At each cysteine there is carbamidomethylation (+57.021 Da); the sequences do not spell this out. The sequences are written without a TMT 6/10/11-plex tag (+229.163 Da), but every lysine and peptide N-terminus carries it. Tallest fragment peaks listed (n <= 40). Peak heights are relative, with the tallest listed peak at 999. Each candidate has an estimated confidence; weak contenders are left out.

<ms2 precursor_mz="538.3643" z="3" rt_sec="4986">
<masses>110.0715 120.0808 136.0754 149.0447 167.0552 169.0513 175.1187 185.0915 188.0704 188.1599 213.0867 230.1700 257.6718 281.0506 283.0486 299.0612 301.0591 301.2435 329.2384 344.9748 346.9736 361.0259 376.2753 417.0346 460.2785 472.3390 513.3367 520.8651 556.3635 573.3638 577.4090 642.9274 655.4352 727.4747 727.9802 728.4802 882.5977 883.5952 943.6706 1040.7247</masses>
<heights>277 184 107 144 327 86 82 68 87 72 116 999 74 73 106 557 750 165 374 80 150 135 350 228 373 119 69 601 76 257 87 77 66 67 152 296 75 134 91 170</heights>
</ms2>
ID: VMLPPLKK
Probability correct: 99%
Chemical formula: C68[13C]12H140N13[15N]3O15S
Matched intensity: 44%
Cleavages seen: 5 of 7
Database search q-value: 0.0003
Peak labels: {"376.2753": "y1 +K", "943.6706": "y4 +PLK", "472.3390": "y4++", "1040.7247": "y5 +P", "520.8651": "y5++", "577.4090": "y6++ +L", "642.9274": "y7++ +M", "329.2384": "b1 +V", "460.2785": "b2 +M", "573.3638": "b3 +L", "301.2435": "a1", "230.1700": "cleaved tag"}

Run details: Origin (species): Canis lupus familiaris. The sample: material: cerebrospinal fluid. The protease here was trypsin. The experiment used Q Exactive Plus as its mass spectrometer.